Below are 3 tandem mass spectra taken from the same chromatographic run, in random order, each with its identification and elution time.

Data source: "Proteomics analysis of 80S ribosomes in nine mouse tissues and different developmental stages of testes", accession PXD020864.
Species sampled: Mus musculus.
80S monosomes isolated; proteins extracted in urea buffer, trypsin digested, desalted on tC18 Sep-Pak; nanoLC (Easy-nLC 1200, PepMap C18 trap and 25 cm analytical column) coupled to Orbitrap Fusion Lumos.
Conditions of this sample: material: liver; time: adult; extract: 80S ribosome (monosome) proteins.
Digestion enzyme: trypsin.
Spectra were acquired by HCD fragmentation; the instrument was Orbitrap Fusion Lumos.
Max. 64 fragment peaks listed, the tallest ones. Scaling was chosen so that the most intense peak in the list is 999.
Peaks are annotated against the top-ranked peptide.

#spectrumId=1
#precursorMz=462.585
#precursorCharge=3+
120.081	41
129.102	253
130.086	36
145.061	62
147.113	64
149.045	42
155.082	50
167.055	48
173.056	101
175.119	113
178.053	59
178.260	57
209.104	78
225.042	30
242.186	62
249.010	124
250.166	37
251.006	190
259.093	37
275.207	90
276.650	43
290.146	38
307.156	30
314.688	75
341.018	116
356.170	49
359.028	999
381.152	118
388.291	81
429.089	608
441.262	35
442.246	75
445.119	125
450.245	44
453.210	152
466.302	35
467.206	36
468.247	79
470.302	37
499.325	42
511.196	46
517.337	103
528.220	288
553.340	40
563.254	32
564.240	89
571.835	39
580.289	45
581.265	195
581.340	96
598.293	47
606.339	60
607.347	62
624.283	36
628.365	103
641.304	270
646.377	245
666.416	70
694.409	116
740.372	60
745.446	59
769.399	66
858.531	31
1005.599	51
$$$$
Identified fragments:
m/z 147.11: y(1)+ +K
m/z 275.21: y(2)+ +K
m/z 388.29: y(3)+ +L
m/z 517.34: y(4)+ +E
m/z 646.38: y(5)+ +E
m/z 745.45: y(6)+ +V
m/z 858.53: y(7)+ +L
m/z 1005.60: y(8)+ +F
m/z 571.84: y(9)++ +H
m/z 607.35: y(10)++ +A
m/z 173.06: b(1)+ +(carb)-E
m/z 381.15: b(3)+ +AH
m/z 528.22: b(4)+ +F
m/z 641.30: b(5)+ +L
m/z 740.37: b(6)+ +V
m/z 129.10: y(1)-H2O+
m/z 130.09: y(1)-NH3+
m/z 499.33: y(4)-H2O+
m/z 250.17: y(4)-H2O++
m/z 628.37: y(5)-H2O+
m/z 314.69: y(5)-H2O++
m/z 145.06: a(1)+
m/z 356.17: internal-AHF
m/z 120.08: Imm-F
Candidates:
  (carb)-EAHFLVEELKK (fairly high)
RT (min): 58.4

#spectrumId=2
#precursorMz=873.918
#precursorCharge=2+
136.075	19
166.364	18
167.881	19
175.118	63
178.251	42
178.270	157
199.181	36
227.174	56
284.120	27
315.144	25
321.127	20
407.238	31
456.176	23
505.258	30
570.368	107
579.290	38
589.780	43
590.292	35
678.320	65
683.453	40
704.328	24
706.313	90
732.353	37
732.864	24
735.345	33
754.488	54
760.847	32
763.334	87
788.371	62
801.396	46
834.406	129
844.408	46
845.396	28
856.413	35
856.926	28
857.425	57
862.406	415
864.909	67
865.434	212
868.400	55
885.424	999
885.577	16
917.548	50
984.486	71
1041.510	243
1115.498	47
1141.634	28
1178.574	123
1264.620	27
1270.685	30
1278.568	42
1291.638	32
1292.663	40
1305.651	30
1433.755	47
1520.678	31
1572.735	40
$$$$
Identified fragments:
m/z 175.12: y(1)+ +R
m/z 505.26: y(4)+ +C(cam)AV
m/z 788.37: y(7)+ +PGE
m/z 885.42: y(8)+ +P
m/z 984.49: y(9)+ +V
m/z 1041.51: y(10)+ +G
m/z 1178.57: y(11)+ +H
m/z 589.78: y(11)++
m/z 1291.64: y(12)+ +L
m/z 732.35: y(14)++ +GD
m/z 845.40: y(16)++ +PE
m/z 284.12: b(3)+ +GPE
m/z 456.18: b(5)+ +GD
m/z 706.31: b(7)+ +LH
m/z 763.33: b(8)+ +G
m/z 862.41: b(9)+ +V
m/z 1572.74: b(16)+
m/z 868.40: y(8)-NH3+
m/z 844.41: b(9)-H2O+
m/z 678.32: a(7)+
m/z 834.41: a(9)+
m/z 864.91: parent-H2O++
m/z 407.24: internal-LHGV
Candidates:
  GPEGDLHGVPPGEC(cam)AVR (high)
RT (min): 50.4

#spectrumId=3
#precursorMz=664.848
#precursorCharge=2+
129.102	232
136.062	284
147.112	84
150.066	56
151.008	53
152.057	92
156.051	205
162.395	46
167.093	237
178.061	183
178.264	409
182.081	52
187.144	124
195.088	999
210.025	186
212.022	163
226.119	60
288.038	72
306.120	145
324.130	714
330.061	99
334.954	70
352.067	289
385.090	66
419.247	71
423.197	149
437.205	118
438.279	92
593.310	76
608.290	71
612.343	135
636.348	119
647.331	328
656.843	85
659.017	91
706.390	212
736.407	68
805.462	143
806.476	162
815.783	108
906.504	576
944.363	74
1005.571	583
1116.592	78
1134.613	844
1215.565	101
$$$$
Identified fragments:
m/z 182.08: y(1)+ +Y
m/z 437.21: y(4)+ +PSA
m/z 593.31: y(5)+ +R
m/z 706.39: y(6)+ +L
m/z 805.46: y(7)+ +V
m/z 906.50: y(8)+ +T
m/z 1005.57: y(9)+ +V
m/z 1134.61: y(10)+ +E
m/z 636.35: y(11)++ +H
m/z 195.09: b(2)+ +GH
m/z 324.13: b(3)+ +E
m/z 423.20: b(4)+ +V
m/z 736.41: b(7)+ +TVL
m/z 1116.59: y(10)-H2O+
m/z 306.12: b(3)-H2O+
m/z 167.09: a(2)+
Candidates:
  GHEVTVLRPSAY (high)
RT (min): 33.6